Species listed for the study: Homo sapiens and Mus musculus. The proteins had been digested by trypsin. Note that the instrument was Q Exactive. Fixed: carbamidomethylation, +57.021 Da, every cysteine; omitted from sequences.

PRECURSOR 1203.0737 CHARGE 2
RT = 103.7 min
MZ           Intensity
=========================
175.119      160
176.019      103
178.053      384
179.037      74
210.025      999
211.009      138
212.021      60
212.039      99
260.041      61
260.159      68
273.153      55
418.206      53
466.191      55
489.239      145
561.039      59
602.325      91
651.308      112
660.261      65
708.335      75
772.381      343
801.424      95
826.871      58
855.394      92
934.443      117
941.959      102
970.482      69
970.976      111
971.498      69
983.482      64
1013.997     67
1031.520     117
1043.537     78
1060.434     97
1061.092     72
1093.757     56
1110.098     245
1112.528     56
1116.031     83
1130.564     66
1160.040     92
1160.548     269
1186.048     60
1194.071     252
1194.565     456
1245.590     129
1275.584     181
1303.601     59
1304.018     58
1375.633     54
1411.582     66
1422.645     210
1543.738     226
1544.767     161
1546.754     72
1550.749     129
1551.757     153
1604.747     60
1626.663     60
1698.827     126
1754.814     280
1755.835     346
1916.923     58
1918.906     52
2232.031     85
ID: SSGFSGKGFKFDETEQALANER
How sure: 99%
Bond coverage: 15 of 21; Measured neutral mass: 2404.133 Da
Fragment annotation: y1 175.119; y3 418.206; y4 489.239; y5 602.325; y7 801.424; y9 1031.520; y10 1160.548; y11 1275.584; y12 1422.645; y13 1550.749; y15 1754.814; y16++ 941.959; y17++ 970.482; y18++ 1013.997; b5 466.191; b7 651.308; b8 708.335; b9 855.394; b10 983.482; b11 1130.564; b12 1245.590; b15 1604.747; b18 1916.923; b21++ 1116.031; parent-H2O++ 1194.071; parent-NH3++ 1194.565; int. SGK 273.153; y17++ M+1 970.976; y13 M+1 1551.757